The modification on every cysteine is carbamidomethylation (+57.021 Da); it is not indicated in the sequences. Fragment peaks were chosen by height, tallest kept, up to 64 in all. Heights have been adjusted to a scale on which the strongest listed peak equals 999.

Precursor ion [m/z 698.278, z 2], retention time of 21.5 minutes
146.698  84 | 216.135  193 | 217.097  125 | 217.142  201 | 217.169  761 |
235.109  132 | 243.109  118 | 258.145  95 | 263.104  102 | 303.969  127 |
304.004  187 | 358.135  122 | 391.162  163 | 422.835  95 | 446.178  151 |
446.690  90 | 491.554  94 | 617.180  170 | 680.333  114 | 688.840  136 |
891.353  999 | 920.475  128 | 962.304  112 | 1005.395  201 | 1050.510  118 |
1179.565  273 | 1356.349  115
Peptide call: FDQNPEDCDQK 90%
Mods: only the fixed ones
Backbone bonds with an ion: 3 of 10
Species: Danio rerio
Precursor neutral mass: 1394.541 Da
Order not fixed by the main ion series: F1-D2, P5-K11
Peak identities:
m/z 891.353: y7
m/z 446.178: y7++
m/z 1005.395: y8
m/z 263.104: b2
m/z 391.162: b3
m/z 258.145: y2-NH3
m/z 235.109: a2
m/z 358.135: internal-DQN

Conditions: Sample from Danio rerio. The protein sample was treated with trypsin for digestion. The peptide ions were fragmented by HCD; the mass spectrometer was Q Exactive HF.